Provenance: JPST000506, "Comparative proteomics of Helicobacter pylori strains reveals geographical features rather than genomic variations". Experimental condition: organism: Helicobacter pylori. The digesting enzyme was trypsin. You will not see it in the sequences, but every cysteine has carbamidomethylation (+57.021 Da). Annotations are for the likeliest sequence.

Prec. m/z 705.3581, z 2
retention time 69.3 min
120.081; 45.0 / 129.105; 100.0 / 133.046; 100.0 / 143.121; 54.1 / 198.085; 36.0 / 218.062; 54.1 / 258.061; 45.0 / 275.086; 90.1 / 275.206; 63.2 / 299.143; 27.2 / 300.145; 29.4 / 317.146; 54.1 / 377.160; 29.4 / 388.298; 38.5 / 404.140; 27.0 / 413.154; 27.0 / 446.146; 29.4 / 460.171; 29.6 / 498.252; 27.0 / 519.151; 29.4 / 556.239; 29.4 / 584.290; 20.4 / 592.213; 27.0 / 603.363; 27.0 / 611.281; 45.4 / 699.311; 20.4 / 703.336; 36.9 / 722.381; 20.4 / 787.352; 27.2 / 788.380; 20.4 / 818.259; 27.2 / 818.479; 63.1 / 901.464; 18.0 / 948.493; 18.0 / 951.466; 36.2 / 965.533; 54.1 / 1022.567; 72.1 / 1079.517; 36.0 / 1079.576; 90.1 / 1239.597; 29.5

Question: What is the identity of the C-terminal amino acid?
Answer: Lysine, written K.

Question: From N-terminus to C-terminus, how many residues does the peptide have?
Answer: 13 residues.

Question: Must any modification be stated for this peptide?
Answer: The answer is no.

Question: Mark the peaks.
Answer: imm. F = 120.081, y2 = 275.206, internal-TNT = 317.146, y3 = 388.298, y7 = 818.479, y8-17 = 948.493, y8 = 965.533, y9 = 1022.567, y10 = 1079.576, y11 = 1239.597

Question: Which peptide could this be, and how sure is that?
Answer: GLCGGFNTNTIKK
ID confidence: 0.99